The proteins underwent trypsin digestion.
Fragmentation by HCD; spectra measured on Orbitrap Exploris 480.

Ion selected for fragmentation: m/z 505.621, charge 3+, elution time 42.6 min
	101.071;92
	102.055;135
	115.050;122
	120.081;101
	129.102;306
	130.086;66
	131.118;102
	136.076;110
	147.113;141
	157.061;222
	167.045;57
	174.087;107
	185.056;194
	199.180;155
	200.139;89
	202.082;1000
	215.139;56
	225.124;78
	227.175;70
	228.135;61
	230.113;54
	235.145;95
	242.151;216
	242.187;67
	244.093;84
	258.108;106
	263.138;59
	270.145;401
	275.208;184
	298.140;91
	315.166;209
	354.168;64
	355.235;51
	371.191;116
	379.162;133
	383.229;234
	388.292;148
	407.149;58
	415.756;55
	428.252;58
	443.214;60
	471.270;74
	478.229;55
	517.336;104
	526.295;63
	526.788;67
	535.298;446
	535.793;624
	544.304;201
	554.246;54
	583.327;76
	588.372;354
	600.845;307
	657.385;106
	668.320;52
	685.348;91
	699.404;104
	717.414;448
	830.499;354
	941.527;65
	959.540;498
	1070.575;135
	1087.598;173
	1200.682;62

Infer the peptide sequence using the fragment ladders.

Precursor record: m/z 505.621 | charge 3+ | neutral mass 1513.841 Da.

For the y series, read from the C-terminus and start from water plus a proton (19.018):
y1 147.113: +128.095 = K
y2 275.208: +128.095 = K
y3 388.292: +113.084 = L/I
y4 517.336: +129.044 = E
y5 588.372: +71.036 = A
y6 717.414: +129.042 = E
y7 830.499: +113.085 = L/I
y8 959.540: +129.041 = E
y9 1087.598: +128.058 = Q
y10 1200.682: +113.084 = L/I
Intact peptide (MH+) less the final y ion: 314.17 = a gap, perhaps K + W

Start at 1.007 (a proton) and follow the b series from the N-terminus:
b2 202.082: +201.075 = a gap, perhaps N + S
b3 315.166: +113.084 = L/I
b4 428.252: +113.086 = L/I
b6 685.348: +257.096 = a gap, perhaps E + Q

Sequence with mass gaps: <201.075>LLQELEAELKK. L = Leu or Ile.

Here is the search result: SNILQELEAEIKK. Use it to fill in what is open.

Gap 201.075 -> SN (201.075)
Its calculated mass is 1513.835 Da, and the precursor gives 1513.841.

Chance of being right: 0.99
Marked peaks:
| m/z | ion |
|---|---|
| 147.11 | y1+ |
| 275.21 | y2+ |
| 388.29 | y3+ |
| 517.34 | y4+ |
| 588.37 | y5+ |
| 717.41 | y6+ |
| 830.50 | y7+ |
| 415.76 | y7++ |
| 959.54 | y8+ |
| 1087.60 | y9+ |
| 544.30 | y9++ |
| 1200.68 | y10+ |
| 600.85 | y10++ |
| 657.39 | y11++ |
| 202.08 | b2+ |
| 315.17 | b3+ |
| 428.25 | b4+ |
| 685.35 | b6+ |
| 129.10 | y1-H2O+ |
| 130.09 | y1-NH3+ |
| 699.40 | y6-H2O+ |
| 941.53 | y8-H2O+ |
| 471.27 | y8-H2O++ |
| 1070.58 | y9-NH3+ |
| 535.30 | y9-H2O++ |
| 535.79 | y9-NH3++ |
| 185.06 | b2-NH3+ |
| 298.14 | b3-NH3+ |
| 668.32 | b6-NH3+ |
| 174.09 | a2+ |
| 199.18 | int IL-CO |
| 200.14 | int NI-CO |
| 227.18 | int IL |
| 228.14 | int NI |
| 230.11 | int QE-CO |
| 242.15 | int LQ |
| 242.19 | int IK |
| 258.11 | int QE |
| 355.24 | int ILQ |
| 371.19 | int LQE |
| 443.21 | int ELEA |
| 101.07 | imm. Q |
| 102.06 | imm. E |